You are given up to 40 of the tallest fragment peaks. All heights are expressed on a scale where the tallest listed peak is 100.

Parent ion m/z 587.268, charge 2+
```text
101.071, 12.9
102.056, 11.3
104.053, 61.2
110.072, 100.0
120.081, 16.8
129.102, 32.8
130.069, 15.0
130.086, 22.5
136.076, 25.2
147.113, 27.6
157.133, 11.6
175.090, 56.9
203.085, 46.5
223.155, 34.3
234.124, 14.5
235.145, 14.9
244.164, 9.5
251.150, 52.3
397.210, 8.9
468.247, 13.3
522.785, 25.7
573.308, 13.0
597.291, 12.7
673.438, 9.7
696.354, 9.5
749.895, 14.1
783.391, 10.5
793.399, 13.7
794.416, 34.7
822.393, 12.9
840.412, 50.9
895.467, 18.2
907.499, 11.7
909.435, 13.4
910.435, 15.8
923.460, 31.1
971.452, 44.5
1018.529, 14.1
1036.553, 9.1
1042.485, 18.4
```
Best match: MAMGSVEASYK, probability 99%
Modifications: none
Elemental formula: C49H80N12O17S2
Theoretical neutral mass: 1172.5206 Da
Explained intensity: 47%
Bonds covered: 9 of 10
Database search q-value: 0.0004
Measured neutral mass: 1172.521 Da
Stretches of unproven order: S9-Y10
Labelled peaks:
- Imm-E, 102.06
- Imm-M, 104.05
- y1-H2O, 129.10
- y1-NH3, 130.09
- Imm-Y, 136.08
- y1, 147.11
- a2, 175.09
- b2, 203.09
- y3, 397.21
- y4, 468.25
- y5, 597.29
- y6, 696.35
- y7, 783.39
- y8, 840.41
- y9, 971.45
- y10, 1042.49

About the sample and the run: This one is from Mus musculus. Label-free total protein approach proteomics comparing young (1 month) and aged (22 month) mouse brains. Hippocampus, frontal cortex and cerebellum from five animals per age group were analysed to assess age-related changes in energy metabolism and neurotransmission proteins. The sample: strain: C57BL/10J; extract: SDS lysate, MED FASP LysC and trypsin digest. Digest: trypsin. Instrument: Q Exactive HF, HCD.